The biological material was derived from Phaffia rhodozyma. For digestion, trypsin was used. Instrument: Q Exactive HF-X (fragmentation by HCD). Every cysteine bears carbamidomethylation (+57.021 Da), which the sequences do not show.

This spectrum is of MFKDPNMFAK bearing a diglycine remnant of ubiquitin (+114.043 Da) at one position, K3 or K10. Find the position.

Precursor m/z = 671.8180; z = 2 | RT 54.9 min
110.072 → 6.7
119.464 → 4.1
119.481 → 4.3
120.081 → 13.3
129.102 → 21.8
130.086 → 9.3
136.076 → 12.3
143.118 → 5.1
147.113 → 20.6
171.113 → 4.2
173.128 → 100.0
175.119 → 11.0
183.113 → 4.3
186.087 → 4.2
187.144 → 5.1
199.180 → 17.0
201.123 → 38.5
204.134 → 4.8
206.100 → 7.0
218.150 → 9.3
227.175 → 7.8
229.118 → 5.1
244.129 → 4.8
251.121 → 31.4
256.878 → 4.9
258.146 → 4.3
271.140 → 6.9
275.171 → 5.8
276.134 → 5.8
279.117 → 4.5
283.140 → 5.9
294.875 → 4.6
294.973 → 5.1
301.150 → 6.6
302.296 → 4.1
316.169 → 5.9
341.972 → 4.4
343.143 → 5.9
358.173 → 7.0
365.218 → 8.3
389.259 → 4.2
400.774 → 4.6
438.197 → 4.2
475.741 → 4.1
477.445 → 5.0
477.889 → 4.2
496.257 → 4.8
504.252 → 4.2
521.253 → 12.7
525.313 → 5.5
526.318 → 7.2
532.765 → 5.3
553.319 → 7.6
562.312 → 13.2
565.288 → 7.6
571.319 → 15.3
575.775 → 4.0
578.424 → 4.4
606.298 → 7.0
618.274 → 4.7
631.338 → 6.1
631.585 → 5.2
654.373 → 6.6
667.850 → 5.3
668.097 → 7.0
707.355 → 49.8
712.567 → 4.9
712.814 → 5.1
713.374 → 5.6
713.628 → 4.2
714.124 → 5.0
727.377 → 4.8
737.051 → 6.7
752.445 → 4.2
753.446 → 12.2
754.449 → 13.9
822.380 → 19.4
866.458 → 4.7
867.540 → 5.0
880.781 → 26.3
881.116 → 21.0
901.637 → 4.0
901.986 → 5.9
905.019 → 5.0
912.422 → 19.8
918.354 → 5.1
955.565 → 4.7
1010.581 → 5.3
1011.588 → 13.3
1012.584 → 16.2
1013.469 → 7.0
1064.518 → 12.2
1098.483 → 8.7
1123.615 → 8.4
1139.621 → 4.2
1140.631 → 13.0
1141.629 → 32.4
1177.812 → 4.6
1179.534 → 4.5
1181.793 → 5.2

It is K3, and not K10, that fits y1 at 147.113, y6 at 707.355 and y7 at 822.380. Position of the modification: K3. Written out: MFK(gg)DPNMFAK.

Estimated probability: 99%
Annotation:
Imm-F: 120.08
y1-H2O: 129.10
y1-NH3: 130.09
y1: 147.11
y2-NH3: 201.12
y2: 218.15
a2: 251.12
b2: 279.12
int(PNM): 343.14
y3: 365.22
y4: 496.26
b3: 521.25
y8^2+: 532.77
y9^2+: 606.30
b4-H2O: 618.27
y6: 707.36
y7: 822.38
y8: 1064.52